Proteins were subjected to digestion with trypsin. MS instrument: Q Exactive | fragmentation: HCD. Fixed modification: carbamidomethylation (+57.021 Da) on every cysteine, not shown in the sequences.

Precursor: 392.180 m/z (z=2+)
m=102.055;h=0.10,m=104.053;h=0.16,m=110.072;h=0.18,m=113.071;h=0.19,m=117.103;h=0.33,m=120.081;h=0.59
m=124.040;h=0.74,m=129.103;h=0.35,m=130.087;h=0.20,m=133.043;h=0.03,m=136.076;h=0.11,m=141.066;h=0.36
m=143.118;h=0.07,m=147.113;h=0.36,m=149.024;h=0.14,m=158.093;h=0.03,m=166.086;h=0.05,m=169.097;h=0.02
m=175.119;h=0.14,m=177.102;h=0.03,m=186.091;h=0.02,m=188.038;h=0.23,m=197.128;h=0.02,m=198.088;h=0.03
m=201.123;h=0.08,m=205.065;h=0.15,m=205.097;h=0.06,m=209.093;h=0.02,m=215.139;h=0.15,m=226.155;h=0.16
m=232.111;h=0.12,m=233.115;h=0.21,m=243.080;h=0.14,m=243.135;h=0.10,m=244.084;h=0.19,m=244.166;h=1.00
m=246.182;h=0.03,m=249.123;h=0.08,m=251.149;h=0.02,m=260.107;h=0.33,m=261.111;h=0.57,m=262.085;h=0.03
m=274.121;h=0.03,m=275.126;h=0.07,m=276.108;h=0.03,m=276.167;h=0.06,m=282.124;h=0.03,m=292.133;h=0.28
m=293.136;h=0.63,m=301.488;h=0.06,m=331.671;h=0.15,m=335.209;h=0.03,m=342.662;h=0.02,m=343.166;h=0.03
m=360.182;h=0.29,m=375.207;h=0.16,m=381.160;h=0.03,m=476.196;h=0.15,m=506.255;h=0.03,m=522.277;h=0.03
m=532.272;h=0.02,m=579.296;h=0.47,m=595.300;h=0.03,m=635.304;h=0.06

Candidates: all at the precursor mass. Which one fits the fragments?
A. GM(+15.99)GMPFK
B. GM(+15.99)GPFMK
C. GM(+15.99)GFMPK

Answer: C, GM(+15.99)GFMPK.

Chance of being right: 99%
Matched peaks:
M immonium	104.05
F immonium	120.08
y1-H2O	129.10
y1-NH3	130.09
b2-CH4SO	141.07
y1	147.11
b3-CH4SO	198.09
b2	205.07
y2-H2O	226.16
y2	244.17
b3	262.09
parent-CH4SO²⁺	360.18
y3	375.21
b5-CH4SO	476.20
y4	522.28
y5	579.30